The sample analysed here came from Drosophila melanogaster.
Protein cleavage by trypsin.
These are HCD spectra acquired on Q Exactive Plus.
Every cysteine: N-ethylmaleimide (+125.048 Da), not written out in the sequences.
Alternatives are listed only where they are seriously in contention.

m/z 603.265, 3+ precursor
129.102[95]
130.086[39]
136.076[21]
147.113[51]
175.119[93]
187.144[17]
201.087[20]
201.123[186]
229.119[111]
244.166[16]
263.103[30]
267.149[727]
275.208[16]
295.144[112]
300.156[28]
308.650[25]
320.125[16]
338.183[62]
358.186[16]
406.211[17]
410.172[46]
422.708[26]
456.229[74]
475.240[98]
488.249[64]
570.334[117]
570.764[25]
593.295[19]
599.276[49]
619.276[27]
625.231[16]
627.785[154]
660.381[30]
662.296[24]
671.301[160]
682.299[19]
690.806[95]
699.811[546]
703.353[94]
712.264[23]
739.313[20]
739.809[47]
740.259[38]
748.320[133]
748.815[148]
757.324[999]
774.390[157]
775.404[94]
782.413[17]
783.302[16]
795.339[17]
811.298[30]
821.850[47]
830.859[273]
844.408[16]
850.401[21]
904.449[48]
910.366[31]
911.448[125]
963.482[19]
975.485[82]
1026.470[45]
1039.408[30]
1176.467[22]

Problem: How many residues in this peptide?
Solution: 16 residues long.

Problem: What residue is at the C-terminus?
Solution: It is arginine (R).

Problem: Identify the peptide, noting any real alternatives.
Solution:
1. FFDGSGGNDHAVEHYR - 99%

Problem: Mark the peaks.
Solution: 175.12 -> y1; 338.18 -> y2; 475.24 -> y3; 703.35 -> y5; 774.39 -> y6; 911.45 -> y7; 456.23 -> y7^2; 1026.47 -> y8; 570.76 -> y9^2; 599.28 -> y10^2; 627.79 -> y11^2; 671.30 -> y12^2; 699.81 -> y13^2; 757.32 -> y14^2; 830.86 -> y15^2; 295.14 -> b2; 410.17 -> b3; 619.28 -> y11-NH3^2; 662.30 -> y12-H2O^2; 690.81 -> y13-H2O^2; 748.32 -> y14-H2O^2; 748.82 -> y14-NH3^2; 821.85 -> y15-H2O^2; 267.15 -> a2; 263.10 -> internal FD; 320.13 -> internal FDG; 136.08 -> Y immonium
Likely interfering peptide: DLAEDAQWKK/2 at m/z 602.30, with 147.11 -> y1; 229.12 -> b2; 275.21 -> y2; 300.16 -> b3; 660.38 -> y5; 904.45 -> y7; 975.49 -> y8